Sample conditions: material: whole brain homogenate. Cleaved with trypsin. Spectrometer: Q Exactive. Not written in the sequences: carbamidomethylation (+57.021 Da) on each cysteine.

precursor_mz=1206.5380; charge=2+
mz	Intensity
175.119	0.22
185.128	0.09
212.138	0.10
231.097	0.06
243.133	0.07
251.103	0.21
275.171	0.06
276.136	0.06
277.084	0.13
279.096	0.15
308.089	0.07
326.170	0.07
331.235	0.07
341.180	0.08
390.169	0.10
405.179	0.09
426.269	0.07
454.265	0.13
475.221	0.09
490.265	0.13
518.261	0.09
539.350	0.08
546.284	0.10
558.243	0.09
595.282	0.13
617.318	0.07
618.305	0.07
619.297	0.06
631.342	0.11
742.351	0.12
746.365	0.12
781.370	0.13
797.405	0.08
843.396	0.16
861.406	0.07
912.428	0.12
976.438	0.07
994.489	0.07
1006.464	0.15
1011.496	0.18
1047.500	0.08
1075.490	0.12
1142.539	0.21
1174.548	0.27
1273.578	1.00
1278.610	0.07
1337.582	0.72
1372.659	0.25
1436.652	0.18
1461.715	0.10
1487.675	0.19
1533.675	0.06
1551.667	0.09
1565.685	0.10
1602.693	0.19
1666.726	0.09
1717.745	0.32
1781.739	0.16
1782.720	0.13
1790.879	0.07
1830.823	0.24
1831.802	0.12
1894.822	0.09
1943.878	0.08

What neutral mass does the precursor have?
2411.061 Da = 2 × (m/z − 1.00728).

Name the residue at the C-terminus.
That is arginine (R).

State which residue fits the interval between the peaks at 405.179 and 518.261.
The peaks are 113.082 apart, matching leucine or isoleucine (L/I) with residue mass 113.084.

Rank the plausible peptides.
KM[+15.9949]EIIDDDVPSM[+15.9949]YTFGFTDR, probability 99%

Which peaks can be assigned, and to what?
175.12 y1 | 212.14 b2-CH4SO | 276.14 b2 | 341.18 b3-CH4SO | 390.17 internal M[+15.9949]EI | 405.18 b3 | 454.27 b4-CH4SO | 490.27 a4 | 518.26 b4 | 595.28 y5 | 631.34 b5 | 742.35 y6 | 746.37 b6 | 797.41 b7-CH4SO | 843.40 y7 | 861.41 b7 | 912.43 b8-CH4SO | 976.44 b8 | 1006.46 y8 | 1011.50 b9-CH4SO | 1047.50 a9 | 1075.49 b9 | 1273.58 y11-CH4SO | 1337.58 y11 | 1372.66 y12-CH4SO | 1436.65 y12 | 1487.68 y13-CH4SO | 1533.68 y13-H2O | 1551.67 y13 | 1666.73 y14 | 1781.74 y15 | 1830.82 y16-CH4SO | 1894.82 y16

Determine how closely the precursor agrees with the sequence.
With a calculated m/z of 1206.5403, the error comes to -1.9 ppm.

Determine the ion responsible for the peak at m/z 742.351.
Ion y6 is the peak at m/z 742.351: the last 6 residues (FGFTDR), charge 1+.